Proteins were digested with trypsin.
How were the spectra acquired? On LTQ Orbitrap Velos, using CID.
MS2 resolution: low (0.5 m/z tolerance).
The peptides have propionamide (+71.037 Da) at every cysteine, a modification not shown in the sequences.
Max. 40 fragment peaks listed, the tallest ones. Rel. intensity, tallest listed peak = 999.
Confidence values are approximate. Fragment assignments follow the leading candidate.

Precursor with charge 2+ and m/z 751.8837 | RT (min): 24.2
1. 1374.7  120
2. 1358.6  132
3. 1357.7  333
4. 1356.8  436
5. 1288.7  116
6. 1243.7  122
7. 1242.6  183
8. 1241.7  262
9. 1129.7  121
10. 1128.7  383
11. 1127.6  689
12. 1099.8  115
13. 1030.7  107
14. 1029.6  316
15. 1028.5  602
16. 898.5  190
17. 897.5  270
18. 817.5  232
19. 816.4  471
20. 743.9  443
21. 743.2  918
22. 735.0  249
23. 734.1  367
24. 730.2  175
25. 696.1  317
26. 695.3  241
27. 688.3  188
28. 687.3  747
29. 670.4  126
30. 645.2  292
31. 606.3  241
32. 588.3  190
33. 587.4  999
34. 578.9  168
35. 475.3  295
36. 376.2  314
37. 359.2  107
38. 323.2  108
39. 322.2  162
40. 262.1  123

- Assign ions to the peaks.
  y2 (262.1), y3 (376.2), y4 (475.3), y5 (606.3), y7 (816.4), y10^2+ (587.4), y11 (1288.7), y11^2+ (645.2), y12^2+ (695.3), b6 (687.3), b8 (897.5), b9 (1028.5), b10 (1127.6), b11 (1241.7), b12 (1356.8), y3-NH3 (359.2), precursor-H2O^2+ (743.2), precursor-NH3^2+ (743.9), b6 isotope (688.3), y7 isotope (817.5), b8 isotope (898.5), b9 isotope (1029.6), b10 isotope (1128.7), b11 isotope (1242.6), b12 isotope (1357.7)

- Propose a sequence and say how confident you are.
  ITDNSRPLMVNDK - 99%